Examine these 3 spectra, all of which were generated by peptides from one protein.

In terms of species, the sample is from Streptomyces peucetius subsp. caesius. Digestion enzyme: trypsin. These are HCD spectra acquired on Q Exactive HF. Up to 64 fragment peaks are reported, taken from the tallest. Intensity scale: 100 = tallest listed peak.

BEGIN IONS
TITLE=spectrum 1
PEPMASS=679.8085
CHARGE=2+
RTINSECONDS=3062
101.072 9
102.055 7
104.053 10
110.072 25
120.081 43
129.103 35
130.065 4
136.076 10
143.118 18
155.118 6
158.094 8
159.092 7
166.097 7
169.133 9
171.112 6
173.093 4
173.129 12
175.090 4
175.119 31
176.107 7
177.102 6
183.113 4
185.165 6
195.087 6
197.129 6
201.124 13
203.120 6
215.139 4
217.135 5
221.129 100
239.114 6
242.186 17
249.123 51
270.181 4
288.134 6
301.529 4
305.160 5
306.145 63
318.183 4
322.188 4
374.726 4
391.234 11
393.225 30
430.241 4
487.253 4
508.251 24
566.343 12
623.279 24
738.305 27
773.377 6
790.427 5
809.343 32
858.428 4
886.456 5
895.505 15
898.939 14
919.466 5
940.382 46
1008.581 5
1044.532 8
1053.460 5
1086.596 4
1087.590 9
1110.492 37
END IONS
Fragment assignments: 175.119 = y1 | 322.188 = y2 | 393.225 = y3 | 508.251 = y4 | 623.279 = y5 | 738.305 = y6 | 809.343 = y7 | 940.382 = y8 | 1053.460 = y9 | 1110.492 = y10 | 249.123 = b2 | 306.145 = b3 | 158.094 = y1-NH3 | 305.160 = y2-NH3 | 288.134 = b3-H2O | 221.129 = a2 | 143.118 = internal-GI-CO | 171.112 = internal-GI | 318.183 = internal-FGI | 104.053 = imm. M | 120.081 = imm. F
Peptide candidates: {"TFGIMAN(+0.98)DDAFR": "99%"}

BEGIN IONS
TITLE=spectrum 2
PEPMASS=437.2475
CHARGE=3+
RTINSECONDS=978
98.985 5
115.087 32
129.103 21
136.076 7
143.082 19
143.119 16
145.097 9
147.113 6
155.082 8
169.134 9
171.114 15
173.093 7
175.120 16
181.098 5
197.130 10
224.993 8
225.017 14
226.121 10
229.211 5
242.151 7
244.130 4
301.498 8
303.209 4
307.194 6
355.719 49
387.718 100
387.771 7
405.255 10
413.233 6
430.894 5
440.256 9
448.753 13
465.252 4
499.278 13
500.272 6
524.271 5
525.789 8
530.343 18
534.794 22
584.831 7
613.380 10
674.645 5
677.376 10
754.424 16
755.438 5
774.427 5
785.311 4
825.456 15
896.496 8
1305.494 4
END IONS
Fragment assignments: 147.113 = y1 | 440.256 = y4 | 754.424 = y7 | 825.456 = y8 | 413.233 = y8++ | 896.496 = y9 | 448.753 = y9++ | 499.278 = y10++ | 534.794 = y11++ | 143.082 = b2 | 242.151 = b3 | 129.103 = y1-H2O | 525.789 = y11-H2O++ | 524.271 = b12-NH3++ | 115.087 = a2 | 226.121 = internal-ATA-H2O | 244.130 = internal-ATA
Peptide candidates: {"AAVATAAGKEHGVK": "99%"}

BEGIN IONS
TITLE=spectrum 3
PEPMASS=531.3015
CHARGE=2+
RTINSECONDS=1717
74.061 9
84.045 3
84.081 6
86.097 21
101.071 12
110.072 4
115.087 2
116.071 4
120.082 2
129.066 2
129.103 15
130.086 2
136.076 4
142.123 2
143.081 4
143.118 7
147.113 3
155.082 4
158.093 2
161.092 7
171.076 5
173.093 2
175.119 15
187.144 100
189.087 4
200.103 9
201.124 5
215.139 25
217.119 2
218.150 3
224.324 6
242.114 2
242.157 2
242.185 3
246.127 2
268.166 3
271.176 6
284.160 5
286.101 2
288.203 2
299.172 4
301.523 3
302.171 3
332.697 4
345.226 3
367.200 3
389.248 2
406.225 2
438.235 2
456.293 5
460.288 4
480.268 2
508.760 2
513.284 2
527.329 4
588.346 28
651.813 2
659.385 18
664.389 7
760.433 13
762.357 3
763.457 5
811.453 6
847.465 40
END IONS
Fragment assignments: 175.119 = y1 | 288.203 = y2 | 389.248 = y3 | 460.288 = y4 | 588.346 = y6 | 659.385 = y7 | 760.433 = y8 | 847.465 = y9 | 215.139 = b2 | 302.171 = b3 | 158.093 = y1-NH3 | 271.176 = y2-NH3 | 284.160 = b3-H2O | 74.061 = a1 | 187.144 = a2 | 101.071 = internal-AG-CO | 115.087 = internal-AA-CO | 129.066 = internal-AG | 143.081 = internal-AA | 155.082 = internal-TA-H2O | 161.092 = internal-ST-CO | 171.076 = internal-ST-H2O | 173.093 = internal-TA | 189.087 = internal-ST | 200.103 = internal-AGA | 201.124 = internal-LS | 86.097 = imm. L/I
Peptide candidates: {"TLSTAGAATLR": "99%"}

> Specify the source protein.
Probable cytosol aminopeptidase (pepA, A0ABY6I793).

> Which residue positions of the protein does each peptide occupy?
TLSTAGAATLR (5-15), AAVATAAGKEHGVK (203-216), TFGIMANDDAFR (387-398).

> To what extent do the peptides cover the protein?
The peptides include 37 of the 503 residues of the protein (7%).